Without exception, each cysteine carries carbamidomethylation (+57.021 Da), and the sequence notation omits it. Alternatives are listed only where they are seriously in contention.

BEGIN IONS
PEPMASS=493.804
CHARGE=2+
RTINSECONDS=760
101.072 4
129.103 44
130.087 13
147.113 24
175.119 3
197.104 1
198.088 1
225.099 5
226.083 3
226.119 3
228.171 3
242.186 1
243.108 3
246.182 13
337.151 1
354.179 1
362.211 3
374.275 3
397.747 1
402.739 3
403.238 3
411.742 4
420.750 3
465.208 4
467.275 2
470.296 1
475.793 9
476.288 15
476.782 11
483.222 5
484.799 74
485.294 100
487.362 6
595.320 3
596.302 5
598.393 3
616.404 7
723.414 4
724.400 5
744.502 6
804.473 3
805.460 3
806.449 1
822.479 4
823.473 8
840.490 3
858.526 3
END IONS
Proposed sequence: QNKELKVK - 99%
Mods: none
Theoretical neutral mass: 985.5920 Da
Cleavages seen: 6 of 7
Protein's organism: Homo sapiens
Neutral mass: 985.593 Da
Residues whose order the peaks leave open: Q1-N2
Peak labels: 485.29 p-NH3++, 484.80 p-H2O++, 129.10 y1-H2O, 147.11 y1, 130.09 y1-NH3, 246.18 y2, 823.47 b7-NH3, 616.40 y5, 487.36 y4, 744.50 y6, 596.30 b5-NH3, 483.22 b4-NH3, 724.40 b6-NH3, 225.10 b2-H2O, 411.74 b7-H2O++, 723.41 b6-H2O, 101.07 a1, 822.48 b7-H2O, 840.49 b7, 420.75 b7++, 243.11 b2, 598.39 y5-H2O, 226.08 b2-NH3, 374.28 y3, 228.17 y2-H2O, 362.21 b6-H2O++, 595.32 b5-H2O, 242.19 LK internal, 470.30 ELKV internal, 354.18 b3-NH3

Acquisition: Species of origin: Homo sapiens. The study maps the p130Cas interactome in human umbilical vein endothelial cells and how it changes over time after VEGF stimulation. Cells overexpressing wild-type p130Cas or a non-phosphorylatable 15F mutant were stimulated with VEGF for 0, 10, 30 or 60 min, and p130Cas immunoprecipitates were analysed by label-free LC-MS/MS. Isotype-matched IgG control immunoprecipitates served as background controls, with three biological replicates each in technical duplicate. Conditions of this sample: strain: HUVEC; material: endothelial cell lysate immunoprecipitate; treatment: VEGF; time: 60 min; extract: control IP (mouse IgG); method: nanoLC-MS/MS Q Exactive, label-free DDA. Digestion enzyme: trypsin. These are HCD spectra.